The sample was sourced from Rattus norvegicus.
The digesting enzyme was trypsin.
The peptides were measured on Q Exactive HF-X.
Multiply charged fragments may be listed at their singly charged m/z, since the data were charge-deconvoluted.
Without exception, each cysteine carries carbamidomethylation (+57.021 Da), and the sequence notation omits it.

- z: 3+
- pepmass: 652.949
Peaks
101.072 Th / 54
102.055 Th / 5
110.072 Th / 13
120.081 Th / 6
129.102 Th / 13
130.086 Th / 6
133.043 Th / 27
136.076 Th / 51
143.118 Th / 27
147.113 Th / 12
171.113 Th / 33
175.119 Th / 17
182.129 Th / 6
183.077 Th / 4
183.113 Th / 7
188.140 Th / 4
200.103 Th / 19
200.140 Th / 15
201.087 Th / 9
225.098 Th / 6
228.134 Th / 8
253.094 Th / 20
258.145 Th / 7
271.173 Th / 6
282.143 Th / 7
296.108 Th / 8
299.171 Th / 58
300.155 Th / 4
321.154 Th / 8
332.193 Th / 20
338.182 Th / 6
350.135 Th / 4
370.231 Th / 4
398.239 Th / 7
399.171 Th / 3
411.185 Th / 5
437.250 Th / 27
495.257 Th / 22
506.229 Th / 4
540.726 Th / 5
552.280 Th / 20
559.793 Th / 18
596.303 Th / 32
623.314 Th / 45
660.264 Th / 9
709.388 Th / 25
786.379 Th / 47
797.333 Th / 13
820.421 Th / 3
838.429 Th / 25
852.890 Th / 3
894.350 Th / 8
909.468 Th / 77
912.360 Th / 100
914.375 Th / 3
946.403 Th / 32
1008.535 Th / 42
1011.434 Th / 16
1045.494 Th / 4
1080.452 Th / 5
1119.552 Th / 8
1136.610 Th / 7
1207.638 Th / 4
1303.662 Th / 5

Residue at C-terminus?
Arginine, i.e. R.

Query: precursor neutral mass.
Mass (neutral) 1955.825 Da, computed as (m/z − 1.00728) × 3.

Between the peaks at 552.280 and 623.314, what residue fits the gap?
The separation is 71.034, consistent with alanine (A) at residue mass 71.037.

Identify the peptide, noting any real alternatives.
DHMREAGDVCYADVYR
Conf.: 0.99

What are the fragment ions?
| m/z | ion |
|---|---|
| 175.12 | y1 |
| 338.18 | y2 |
| 437.25 | y3 |
| 552.28 | y4 |
| 623.31 | y5 |
| 786.38 | y6 |
| 946.40 | y7 |
| 1045.49 | y8 |
| 852.89 | y14++ |
| 253.09 | b2 |
| 797.33 | b7 |
| 399.17 | b7++ |
| 912.36 | b8 |
| 1011.43 | b9 |
| 506.23 | b9++ |
| 321.15 | y2-NH3 |
| 894.35 | b8-H2O |
| 225.10 | a2 |
| 350.14 | YAD internal |
| 102.06 | Imm-E |
| 110.07 | Imm-H |
| 133.04 | Imm-C(cam) |
| 136.08 | Imm-Y |

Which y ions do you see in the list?
y1, y2, y3, y4, y5, y6, y7, y8 and y14.

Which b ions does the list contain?
b2, b7, b8 and b9.

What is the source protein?
Serine/arginine-rich splicing factor 1 (Srsf1, A0A8I6GMR8), residues 139 to 154 (not unique: other genes encoding it, 1).

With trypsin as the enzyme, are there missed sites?
1 left uncut: after R4.